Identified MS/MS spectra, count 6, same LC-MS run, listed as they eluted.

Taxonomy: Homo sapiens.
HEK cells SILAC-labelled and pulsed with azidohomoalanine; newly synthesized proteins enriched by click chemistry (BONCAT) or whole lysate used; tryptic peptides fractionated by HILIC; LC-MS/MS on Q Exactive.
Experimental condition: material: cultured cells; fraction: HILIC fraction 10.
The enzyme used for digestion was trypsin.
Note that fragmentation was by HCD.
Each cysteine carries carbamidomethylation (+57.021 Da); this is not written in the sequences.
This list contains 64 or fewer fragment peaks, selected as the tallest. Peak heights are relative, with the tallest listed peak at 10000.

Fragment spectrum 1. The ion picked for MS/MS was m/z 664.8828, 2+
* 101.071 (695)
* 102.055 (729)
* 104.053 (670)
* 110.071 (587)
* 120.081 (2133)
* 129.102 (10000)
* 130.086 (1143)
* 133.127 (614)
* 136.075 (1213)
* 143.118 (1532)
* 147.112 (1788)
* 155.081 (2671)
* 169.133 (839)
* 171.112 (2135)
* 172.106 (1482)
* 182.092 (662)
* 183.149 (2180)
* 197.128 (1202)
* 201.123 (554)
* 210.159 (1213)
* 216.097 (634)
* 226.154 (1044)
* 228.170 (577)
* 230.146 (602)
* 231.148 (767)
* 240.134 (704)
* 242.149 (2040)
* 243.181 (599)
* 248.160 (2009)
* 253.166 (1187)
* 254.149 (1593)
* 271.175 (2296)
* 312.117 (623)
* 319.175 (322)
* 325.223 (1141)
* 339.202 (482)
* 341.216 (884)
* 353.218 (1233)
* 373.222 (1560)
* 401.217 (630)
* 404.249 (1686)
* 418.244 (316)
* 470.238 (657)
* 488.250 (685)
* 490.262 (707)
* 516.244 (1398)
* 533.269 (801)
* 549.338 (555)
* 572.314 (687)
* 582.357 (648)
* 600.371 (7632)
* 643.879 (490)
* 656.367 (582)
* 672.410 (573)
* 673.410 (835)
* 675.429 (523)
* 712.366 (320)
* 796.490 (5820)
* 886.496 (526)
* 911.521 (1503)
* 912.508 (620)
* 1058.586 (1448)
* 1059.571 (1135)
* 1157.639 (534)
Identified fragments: 147.11 -> y_1 +K, 248.16 -> y_2 +T, 404.25 -> y_4 +GV, 600.37 -> y_6 +PV, 796.49 -> y_8 +PV, 911.52 -> y_9 +D, 1058.59 -> y_10 +F, 172.11 -> b_1 +[+43.0058]-K, 271.18 -> b_2 +V, 418.24 -> b_3 +F, 533.27 -> b_4 +D, 129.10 -> y_1-H2O, 130.09 -> y_1-NH3, 230.15 -> y_2-H2O, 582.36 -> y_6-H2O, 341.22 -> y_7-H2O^2, 253.17 -> b_2-H2O, 254.15 -> b_2-NH3, 401.22 -> b_3-NH3, 516.24 -> b_4-NH3, 712.37 -> b_6-NH3, 243.18 -> a_2, 656.37 -> prec-NH3^2, 169.13 -> internal PV-CO, 197.13 -> internal PV, 201.12 -> internal VT, 353.22 -> internal VPVG, 549.34 -> internal PVPVGV, 120.08 -> imm F
Candidate: [+43.0058]-KVFDPVPVGVTK
Posterior probability: 99%
Other contenders: none
Mods: carbamylation on the N-terminus
Error: +0.8 ppm
Protein match: ATP-dependent RNA helicase A (DHX9, Q08211)
Location: 697-708
Observed mass: 1327.751 Da

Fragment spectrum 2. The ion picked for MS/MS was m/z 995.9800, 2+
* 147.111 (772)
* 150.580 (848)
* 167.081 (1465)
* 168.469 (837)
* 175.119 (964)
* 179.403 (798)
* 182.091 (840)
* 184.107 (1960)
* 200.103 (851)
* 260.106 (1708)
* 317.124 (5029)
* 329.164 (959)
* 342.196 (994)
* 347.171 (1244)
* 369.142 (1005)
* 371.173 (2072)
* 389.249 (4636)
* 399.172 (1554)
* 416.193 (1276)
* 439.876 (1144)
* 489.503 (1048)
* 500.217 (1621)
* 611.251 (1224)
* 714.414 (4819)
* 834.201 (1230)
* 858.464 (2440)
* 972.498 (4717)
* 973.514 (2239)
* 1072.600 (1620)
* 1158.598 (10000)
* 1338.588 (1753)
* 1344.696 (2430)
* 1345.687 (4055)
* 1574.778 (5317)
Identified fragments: 175.12 -> y_1 +R, 389.25 -> y_3 +TL, 714.41 -> y_6 +PID, 858.46 -> y_8 +GS, 972.50 -> y_9 +N, 1158.60 -> y_11 +SV, 1344.70 -> y_12 +W, 1574.78 -> y_14 +TE, 260.11 -> b_2 +QM, 317.12 -> b_3 +G, 416.19 -> b_4 +V, 399.17 -> b_4-NH3, 500.22 -> b_5-NH3
Candidate: QMGVTEWSVNGSPIDTLR with an M+1 precursor
Posterior probability: 85%
Other contenders: none
Mods: none
Protein match: Protein Wiz (WIZ, O95785)
Location: 1252-1269
Observed mass: 1989.945 Da (M+1 peak)

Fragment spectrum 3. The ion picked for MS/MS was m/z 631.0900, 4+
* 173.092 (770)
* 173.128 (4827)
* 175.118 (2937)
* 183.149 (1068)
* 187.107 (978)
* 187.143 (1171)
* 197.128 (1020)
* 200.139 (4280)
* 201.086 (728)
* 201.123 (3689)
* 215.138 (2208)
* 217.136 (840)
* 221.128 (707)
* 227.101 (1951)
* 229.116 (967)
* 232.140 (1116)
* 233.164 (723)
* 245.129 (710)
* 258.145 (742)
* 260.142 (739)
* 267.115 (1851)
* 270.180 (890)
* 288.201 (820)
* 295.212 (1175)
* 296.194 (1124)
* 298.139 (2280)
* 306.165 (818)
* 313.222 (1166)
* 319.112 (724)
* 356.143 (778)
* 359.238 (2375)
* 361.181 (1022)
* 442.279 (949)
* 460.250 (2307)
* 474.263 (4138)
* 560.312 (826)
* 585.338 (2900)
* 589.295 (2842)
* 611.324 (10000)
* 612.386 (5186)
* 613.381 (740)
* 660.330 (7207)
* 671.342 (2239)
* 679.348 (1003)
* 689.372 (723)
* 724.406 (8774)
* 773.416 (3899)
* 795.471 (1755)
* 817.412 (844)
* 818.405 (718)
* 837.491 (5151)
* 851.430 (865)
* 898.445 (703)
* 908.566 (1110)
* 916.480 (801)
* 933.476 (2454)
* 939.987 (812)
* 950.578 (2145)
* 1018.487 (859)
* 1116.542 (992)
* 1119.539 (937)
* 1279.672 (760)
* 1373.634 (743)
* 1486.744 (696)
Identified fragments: 175.12 -> y_1 +R, 288.20 -> y_2 +L, 359.24 -> y_3 +A, 474.26 -> y_4 +D, 611.32 -> y_5 +H, 306.17 -> y_5^2, 724.41 -> y_6 +L, 837.49 -> y_7 +I, 950.58 -> y_8 +L, 200.14 -> b_2 +AK, 313.22 -> b_3 +L, 295.21 -> b_3-H2O, 296.19 -> b_3-NH3, 356.14 -> internal EPE
Candidate: AKLSIMKDEPEEAELILHDALR
Posterior probability: 90%
Other contenders: none
Mods: none
Error: +2.0 ppm
Protein match: Tetratricopeptide repeat protein 19, mitochondrial (TTC19, Q6DKK2)
Location: 103-124
Observed mass: 2520.331 Da

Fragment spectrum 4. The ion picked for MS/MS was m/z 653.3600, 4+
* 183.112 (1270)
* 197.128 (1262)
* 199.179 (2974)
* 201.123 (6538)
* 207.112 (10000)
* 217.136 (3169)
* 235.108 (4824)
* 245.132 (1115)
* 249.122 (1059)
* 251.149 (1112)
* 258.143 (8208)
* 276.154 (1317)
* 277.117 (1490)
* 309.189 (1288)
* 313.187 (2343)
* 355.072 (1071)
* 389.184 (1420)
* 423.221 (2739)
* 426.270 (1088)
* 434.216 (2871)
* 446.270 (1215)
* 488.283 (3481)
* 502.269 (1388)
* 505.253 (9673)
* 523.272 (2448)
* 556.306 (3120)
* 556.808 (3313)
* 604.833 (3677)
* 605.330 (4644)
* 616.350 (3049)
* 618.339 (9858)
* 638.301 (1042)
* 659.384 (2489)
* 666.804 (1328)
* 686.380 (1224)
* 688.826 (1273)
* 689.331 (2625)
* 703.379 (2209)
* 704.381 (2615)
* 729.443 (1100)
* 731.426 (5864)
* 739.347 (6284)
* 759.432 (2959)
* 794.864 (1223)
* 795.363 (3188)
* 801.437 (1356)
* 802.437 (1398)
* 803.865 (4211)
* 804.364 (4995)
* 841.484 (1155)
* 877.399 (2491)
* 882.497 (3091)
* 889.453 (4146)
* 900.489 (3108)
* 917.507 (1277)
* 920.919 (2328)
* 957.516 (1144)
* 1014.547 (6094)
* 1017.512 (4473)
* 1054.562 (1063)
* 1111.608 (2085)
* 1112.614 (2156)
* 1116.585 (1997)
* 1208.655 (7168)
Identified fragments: 434.22 -> y_3 +MQR, 505.25 -> y_4 +A, 618.34 -> y_5 +I, 731.43 -> y_6 +L, 917.51 -> y_7 +W, 1014.55 -> y_8 +P, 1111.61 -> y_9 +P, 556.31 -> y_9^2, 1208.66 -> y_10 +P, 604.83 -> y_10^2, 201.12 -> b_2 +IS, 502.27 -> b_5 +LGM, 183.11 -> b_2-H2O, 258.14 -> internal SLG, 389.18 -> internal SLGM, 556.81 -> y_9^2 iso1, 605.33 -> y_10^2 iso1, 1112.61 -> y_9 iso1
Candidate: ISLGMPVGPNAHKVPPPWLIAMQR with an M+1 precursor
Posterior probability: 85%
Other contenders: none
Mods: none
Protein match: Splicing factor 3B subunit 2 (SF3B2, Q13435)
Location: 615-638
Observed mass: 2609.411 Da (M+1 peak)

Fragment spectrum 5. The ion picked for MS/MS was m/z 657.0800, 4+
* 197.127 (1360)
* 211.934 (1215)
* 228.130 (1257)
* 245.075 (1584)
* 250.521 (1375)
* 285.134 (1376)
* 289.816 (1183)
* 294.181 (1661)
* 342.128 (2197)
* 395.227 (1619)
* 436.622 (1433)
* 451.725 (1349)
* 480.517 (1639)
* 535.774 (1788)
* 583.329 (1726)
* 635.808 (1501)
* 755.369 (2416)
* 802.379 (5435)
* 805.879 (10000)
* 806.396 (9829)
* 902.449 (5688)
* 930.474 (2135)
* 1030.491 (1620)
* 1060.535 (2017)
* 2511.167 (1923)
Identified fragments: 294.18 -> y_2 +FK, 395.23 -> y_3 +T, 802.38 -> y_6 +FME, 930.47 -> y_7 +K, 805.88 -> y_13^2, 583.33 -> b_5, 755.37 -> b_7 +GD, 902.45 -> b_8 +F, 451.73 -> b_8^2, 245.08 -> internal DE, 285.13 -> internal HF, 342.13 -> internal PDE
Candidate: GKHFIGDFLPPDELEKFMETFK
Posterior probability: 90%
Other contenders: none
Mods: none
Error: -2.9 ppm
Protein match: SURP and G-patch domain-containing protein 1 (SUGP1, Q8IWZ8)
Location: 521-542
Observed mass: 2624.291 Da

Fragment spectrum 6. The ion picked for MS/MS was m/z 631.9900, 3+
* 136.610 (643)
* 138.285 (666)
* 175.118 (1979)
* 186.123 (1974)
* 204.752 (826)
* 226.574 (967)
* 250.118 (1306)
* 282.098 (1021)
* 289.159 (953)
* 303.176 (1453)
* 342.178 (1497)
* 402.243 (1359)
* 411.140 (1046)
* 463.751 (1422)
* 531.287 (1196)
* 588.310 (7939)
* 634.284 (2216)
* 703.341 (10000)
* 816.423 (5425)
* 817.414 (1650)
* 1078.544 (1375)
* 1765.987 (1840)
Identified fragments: 175.12 -> y_1 +R, 289.16 -> y_2 +N, 402.24 -> y_3 +L, 531.29 -> y_4 +E, 1078.54 -> y_9, 342.18 -> b_3 +NVQ, 186.12 -> a_2
Candidate: NVQICSIFDIATELNR with an M+1 precursor
Posterior probability: 90%
Other contenders: none
Mods: only the fixed ones
Protein match: Lipoamide acyltransferase component of branched-chain alpha-keto acid dehydrogenase complex, mitochondrial (DBT, P11182)
Location: 361-376
Observed mass: 1892.948 Da (M+1 peak)